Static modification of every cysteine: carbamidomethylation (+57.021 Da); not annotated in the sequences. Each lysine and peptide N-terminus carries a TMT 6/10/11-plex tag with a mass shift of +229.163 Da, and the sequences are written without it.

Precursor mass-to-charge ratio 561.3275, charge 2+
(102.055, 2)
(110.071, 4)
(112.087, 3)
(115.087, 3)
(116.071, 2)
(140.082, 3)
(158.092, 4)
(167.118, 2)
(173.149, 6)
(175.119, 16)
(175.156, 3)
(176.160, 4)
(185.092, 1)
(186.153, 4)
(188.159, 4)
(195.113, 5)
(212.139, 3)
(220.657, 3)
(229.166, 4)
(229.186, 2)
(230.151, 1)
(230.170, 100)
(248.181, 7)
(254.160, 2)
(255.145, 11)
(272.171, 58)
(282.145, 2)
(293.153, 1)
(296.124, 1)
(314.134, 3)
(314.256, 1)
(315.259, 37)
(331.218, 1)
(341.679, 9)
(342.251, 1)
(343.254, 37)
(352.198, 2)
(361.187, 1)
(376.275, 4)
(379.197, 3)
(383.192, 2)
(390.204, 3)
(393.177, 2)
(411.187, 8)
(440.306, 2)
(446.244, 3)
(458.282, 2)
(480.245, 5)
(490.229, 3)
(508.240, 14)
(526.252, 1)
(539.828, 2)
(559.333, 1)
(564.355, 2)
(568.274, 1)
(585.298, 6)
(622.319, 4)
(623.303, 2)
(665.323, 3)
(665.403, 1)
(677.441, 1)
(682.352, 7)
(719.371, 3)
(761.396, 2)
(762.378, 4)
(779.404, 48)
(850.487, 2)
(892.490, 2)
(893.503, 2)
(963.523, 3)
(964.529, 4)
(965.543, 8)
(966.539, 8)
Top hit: IPPPSEPR [95%]
Mods: only the fixed ones; Elemental formula: C48[13C]4H85N12[15N]O14; Mass error: -3.5 ppm; Explained intensity: 77%; Observed mass: 1120.640 Da
Annotation: 175.119: y1, 272.171: y2, 585.298: y5, 293.153: y5++, 682.352: y6, 341.679: y6++, 779.404: y7, 390.204: y7++, 343.254: b1, 440.306: b2, 850.487: b6, 158.092: y1-NH3, 254.160: y2-H2O, 255.145: y2-NH3, 568.274: y5-NH3, 665.323: y6-NH3, 761.396: y7-H2O, 762.378: y7-NH3, 315.259: a1, 167.118: internal-PP-CO, 185.092: internal-PS, 195.113: internal-PP, 282.145: internal-PPS, 296.124: internal-PSE-H2O, 314.134: internal-PSE, 379.197: internal-PPPS, 411.187: internal-PPSE, 508.240: internal-PPPSE, 102.055: Imm-E, 112.087: Imm-R-NH3, 230.170: whole tag

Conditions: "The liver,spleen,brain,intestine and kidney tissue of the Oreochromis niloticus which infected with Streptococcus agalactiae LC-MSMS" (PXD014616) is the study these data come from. In terms of species, the sample is from Oreochromis niloticus niloticus. Sample details: fraction: 10. Digestion enzyme: trypsin. Instrument and fragmentation method: Q Exactive, HCD.